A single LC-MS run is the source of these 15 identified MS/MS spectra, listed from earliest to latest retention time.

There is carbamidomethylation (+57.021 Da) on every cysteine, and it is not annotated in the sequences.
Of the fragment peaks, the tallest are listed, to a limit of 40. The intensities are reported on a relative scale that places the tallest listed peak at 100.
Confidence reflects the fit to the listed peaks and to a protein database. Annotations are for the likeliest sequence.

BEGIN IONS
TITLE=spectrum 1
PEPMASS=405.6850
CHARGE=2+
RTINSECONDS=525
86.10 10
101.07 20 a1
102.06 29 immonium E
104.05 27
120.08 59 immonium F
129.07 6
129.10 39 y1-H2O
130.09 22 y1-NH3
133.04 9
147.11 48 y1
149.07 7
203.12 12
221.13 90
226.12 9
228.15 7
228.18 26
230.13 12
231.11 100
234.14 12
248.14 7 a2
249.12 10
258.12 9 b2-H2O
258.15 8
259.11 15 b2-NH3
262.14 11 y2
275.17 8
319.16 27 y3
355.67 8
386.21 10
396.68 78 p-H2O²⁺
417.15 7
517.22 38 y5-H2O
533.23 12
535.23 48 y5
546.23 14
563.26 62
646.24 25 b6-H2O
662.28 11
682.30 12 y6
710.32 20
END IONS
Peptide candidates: {"QFSEGDK": "98%"}
Chemical formula: C34H51N9O14 | Precursor mass error: -0.1 ppm | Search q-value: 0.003

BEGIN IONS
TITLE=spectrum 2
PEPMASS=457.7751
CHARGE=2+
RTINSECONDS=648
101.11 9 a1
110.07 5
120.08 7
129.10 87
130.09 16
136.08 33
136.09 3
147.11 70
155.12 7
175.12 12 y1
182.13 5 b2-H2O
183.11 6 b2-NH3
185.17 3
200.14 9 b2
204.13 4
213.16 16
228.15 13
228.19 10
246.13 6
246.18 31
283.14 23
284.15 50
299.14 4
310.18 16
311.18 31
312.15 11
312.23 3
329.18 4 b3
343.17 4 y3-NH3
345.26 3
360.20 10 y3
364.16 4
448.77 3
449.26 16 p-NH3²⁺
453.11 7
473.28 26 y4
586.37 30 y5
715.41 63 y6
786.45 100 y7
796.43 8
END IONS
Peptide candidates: {"KAEIINAR": "99%"}
Chemical formula: C39H71N13O12 | Precursor mass error: +1.2 ppm | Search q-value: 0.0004

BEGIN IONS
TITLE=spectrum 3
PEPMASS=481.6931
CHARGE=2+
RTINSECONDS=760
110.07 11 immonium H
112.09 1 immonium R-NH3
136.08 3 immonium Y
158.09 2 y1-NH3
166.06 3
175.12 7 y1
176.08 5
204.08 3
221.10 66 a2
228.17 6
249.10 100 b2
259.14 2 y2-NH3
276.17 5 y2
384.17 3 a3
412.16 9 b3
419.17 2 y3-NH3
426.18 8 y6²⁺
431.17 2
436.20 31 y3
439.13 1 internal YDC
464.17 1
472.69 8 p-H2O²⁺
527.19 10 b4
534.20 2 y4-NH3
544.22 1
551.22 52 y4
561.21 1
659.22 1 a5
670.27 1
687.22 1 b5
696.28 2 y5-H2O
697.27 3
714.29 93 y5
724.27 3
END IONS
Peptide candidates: {"[-17.0265]-QHYDCTR": "99%"}
Chemical formula: C39H55N13O14S | Precursor mass error: +0.4 ppm | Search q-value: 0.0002

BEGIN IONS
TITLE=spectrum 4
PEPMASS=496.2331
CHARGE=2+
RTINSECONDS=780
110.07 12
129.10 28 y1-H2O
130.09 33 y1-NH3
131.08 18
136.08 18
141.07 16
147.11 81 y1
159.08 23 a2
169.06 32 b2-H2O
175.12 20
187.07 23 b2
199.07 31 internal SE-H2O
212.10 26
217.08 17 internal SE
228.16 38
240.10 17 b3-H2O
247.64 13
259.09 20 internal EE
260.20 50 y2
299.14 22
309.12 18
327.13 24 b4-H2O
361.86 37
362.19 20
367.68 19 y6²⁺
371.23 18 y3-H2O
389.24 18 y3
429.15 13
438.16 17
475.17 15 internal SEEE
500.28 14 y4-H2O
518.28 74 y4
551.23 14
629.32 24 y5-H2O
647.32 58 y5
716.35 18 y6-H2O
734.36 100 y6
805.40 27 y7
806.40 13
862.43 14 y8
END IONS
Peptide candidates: {"EGASEEEIK": "99%"}
Chemical formula: C40H66N10O19 | Precursor mass error: +1.1 ppm | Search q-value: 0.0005

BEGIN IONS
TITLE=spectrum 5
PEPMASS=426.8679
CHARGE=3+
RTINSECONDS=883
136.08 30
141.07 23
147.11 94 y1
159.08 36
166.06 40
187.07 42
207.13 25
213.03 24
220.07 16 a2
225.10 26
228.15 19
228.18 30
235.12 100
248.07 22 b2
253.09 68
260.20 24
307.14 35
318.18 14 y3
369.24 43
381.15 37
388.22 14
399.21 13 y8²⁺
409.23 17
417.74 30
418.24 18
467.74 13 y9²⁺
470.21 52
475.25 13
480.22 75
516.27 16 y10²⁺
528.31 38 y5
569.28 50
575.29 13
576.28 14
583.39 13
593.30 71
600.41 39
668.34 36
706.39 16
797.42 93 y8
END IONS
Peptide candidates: {"SCPHPGDPINGK": "99%"}
Chemical formula: C53H83N17O18S | Precursor mass error: -0.3 ppm | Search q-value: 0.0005
Probable co-eluting peptide: DHQVLIK/2 at m/z 426.75, with 253.09 b2; 260.20 y2; 381.15 b3; 480.22 b4; 593.30 b5; 600.41 y5; 706.39 b6

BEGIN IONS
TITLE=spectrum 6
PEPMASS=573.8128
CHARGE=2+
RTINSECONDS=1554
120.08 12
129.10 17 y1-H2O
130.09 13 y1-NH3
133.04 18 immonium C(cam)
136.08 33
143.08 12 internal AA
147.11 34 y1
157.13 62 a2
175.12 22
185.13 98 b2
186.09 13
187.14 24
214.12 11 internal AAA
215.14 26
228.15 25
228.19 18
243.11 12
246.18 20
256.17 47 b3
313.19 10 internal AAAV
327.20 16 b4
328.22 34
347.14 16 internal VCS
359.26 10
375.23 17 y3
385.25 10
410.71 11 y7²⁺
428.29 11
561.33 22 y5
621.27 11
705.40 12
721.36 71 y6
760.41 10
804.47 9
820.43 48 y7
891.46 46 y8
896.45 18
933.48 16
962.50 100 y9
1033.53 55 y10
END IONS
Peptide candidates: {"IAAAVCSVVEK": "98%"}
Chemical formula: C49H87N13O16S | Precursor mass error: -0.3 ppm | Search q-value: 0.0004

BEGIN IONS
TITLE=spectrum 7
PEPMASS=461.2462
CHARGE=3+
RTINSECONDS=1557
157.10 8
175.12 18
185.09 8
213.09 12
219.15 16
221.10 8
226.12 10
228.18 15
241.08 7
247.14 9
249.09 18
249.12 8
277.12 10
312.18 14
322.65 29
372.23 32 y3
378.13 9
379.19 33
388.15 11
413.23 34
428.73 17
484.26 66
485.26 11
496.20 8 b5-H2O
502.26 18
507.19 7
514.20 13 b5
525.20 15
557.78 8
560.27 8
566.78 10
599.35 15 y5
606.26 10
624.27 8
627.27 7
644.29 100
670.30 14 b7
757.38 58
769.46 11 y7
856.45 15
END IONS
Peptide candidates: {"AHSSMVGINLPQK": "90%"}
Chemical formula: C59H100N18O18S | Precursor mass error: -1.2 ppm | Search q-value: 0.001
Probable co-eluting peptide: M[+15.9949]TEFVLCATHR/3 at m/z 460.88, with 175.12 y1; 249.09 b2; 312.18 y2; 378.13 b3; 413.23 y3; 484.26 y4; 525.20 b4; 624.27 b5; 644.29 y5; 757.38 y6; 856.45 y7

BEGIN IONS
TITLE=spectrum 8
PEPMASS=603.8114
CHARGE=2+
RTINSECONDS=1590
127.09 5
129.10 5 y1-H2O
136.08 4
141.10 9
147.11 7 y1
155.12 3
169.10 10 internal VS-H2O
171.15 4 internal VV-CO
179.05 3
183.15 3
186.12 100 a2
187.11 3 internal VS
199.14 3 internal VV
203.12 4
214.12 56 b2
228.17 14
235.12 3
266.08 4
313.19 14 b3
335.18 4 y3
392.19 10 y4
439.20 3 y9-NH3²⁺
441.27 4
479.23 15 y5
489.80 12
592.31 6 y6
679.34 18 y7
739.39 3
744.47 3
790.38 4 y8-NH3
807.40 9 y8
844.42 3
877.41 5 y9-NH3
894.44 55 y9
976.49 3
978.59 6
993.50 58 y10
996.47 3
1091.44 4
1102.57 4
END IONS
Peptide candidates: {"NVVSQSLSGGMK": "99%"}
Chemical formula: C49H87N15O18S | Precursor mass error: +0.7 ppm | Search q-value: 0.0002

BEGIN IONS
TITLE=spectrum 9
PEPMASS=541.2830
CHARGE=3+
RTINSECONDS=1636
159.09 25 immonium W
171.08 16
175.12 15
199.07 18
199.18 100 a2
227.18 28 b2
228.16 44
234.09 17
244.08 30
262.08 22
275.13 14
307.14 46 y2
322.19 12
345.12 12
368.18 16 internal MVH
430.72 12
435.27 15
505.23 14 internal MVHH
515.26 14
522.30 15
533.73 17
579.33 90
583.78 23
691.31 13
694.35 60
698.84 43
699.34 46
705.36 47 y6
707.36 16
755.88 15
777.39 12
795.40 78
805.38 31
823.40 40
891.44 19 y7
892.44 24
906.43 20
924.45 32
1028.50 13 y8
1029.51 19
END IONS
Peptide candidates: {"LIMVHHWPTTVCK": "90%"}
Chemical formula: C74H116N20O17S2 | Precursor mass error: +0.2 ppm | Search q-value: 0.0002

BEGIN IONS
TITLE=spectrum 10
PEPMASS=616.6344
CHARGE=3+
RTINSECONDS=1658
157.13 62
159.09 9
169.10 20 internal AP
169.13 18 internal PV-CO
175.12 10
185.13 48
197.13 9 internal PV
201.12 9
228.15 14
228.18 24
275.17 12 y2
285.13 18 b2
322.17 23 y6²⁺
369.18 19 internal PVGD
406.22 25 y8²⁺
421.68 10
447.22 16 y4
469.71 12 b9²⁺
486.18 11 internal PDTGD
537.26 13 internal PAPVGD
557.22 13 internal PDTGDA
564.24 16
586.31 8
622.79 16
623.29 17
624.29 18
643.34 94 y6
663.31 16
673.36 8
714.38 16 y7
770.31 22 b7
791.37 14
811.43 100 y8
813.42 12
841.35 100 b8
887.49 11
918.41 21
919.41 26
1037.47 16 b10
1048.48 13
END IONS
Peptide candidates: {"FHPDTGDAPVPAPVGDQK": "99%"}
Chemical formula: C82H122N22O27 | Precursor mass error: -1.9 ppm | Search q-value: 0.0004

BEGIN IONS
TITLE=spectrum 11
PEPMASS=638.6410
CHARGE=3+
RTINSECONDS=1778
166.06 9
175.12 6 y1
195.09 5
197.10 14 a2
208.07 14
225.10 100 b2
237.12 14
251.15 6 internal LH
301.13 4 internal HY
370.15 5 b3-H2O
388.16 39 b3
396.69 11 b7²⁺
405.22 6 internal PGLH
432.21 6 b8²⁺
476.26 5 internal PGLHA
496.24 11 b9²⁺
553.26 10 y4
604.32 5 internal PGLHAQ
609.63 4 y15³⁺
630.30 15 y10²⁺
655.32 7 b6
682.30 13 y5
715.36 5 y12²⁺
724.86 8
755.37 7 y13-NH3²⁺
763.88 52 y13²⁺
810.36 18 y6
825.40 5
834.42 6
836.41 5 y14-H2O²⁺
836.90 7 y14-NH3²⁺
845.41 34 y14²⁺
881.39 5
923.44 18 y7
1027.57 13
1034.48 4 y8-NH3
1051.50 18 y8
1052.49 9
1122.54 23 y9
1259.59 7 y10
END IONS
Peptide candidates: {"SHYPGLHAQLQEFACR": "99%"}
Chemical formula: C84H124N26O24S | Precursor mass error: +0.5 ppm | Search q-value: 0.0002

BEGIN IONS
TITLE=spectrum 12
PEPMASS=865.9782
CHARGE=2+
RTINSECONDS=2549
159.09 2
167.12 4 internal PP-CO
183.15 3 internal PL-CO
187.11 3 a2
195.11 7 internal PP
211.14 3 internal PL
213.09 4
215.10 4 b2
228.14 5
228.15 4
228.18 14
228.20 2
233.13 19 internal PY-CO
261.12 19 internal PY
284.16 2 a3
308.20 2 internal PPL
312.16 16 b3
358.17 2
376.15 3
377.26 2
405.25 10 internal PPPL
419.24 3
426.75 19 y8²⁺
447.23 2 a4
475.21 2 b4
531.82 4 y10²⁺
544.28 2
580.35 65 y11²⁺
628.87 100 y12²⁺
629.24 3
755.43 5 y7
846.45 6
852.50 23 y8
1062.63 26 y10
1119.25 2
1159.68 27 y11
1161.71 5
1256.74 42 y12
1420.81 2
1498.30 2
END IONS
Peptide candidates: {"DVPYPPPLPPAVEAIR": "90%"}
Chemical formula: C82H127N19O22 | Precursor mass error: +0.9 ppm | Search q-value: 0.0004

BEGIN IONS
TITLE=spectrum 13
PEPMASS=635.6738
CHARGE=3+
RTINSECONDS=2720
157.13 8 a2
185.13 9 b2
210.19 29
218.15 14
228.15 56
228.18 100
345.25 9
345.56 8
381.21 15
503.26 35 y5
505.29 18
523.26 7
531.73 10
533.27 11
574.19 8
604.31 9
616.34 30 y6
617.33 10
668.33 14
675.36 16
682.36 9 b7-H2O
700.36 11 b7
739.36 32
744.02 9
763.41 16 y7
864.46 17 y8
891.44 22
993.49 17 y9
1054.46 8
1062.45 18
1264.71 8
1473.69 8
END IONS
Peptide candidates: {"LATTGQQVLETFIGEAAR": "90%"}
Chemical formula: C83H137N23O28 | Precursor mass error: -0.4 ppm | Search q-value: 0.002

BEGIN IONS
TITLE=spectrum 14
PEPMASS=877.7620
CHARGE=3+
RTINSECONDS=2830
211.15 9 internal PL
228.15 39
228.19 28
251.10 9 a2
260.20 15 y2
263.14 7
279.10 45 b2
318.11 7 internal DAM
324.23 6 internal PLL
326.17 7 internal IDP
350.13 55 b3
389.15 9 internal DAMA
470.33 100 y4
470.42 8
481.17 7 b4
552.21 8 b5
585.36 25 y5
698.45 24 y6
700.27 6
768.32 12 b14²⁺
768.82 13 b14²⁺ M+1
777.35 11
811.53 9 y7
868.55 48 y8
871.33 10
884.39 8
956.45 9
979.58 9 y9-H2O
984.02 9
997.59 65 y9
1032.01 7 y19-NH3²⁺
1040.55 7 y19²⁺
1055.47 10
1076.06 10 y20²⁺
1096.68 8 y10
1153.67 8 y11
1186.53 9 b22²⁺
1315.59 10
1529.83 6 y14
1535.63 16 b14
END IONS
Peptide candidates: {"YDAMALGNHEFDNGVEGLIDPLLK": "99%"}
Chemical formula: C117H179N29O38S | Precursor mass error: -1.7 ppm | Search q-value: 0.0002

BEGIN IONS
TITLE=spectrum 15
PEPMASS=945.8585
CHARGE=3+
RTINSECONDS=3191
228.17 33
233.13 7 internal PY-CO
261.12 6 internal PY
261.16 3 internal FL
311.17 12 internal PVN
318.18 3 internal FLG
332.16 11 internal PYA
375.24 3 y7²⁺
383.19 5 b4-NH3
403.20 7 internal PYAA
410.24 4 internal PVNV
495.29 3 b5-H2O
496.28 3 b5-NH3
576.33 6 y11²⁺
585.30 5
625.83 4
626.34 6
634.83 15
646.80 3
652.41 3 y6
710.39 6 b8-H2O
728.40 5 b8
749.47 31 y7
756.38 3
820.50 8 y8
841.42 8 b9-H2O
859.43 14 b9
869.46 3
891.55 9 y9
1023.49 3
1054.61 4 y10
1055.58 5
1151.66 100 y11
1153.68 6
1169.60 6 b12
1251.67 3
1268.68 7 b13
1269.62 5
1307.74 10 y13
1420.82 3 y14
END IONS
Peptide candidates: {"QATVLGSAMPVNVFLGVPYAAPPLGPLR": "90%"}
Chemical formula: C132H211N33O34S | Precursor mass error: +0.7 ppm | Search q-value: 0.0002

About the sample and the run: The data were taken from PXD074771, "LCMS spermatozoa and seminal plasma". Organism of origin: Equus caballus. Paired proteomic comparison of seminal plasma and spermatozoa fractions obtained from the same ejaculates of adult stallions. The aim is to compare abundance-based functional specialization between the two semen compartments. Recorded for this sample: material: spermatozoa (semen pellet). Enzyme used for proteolysis: trypsin. Tandem mass spectra were obtained on Q Exactive HF by means of HCD fragmentation.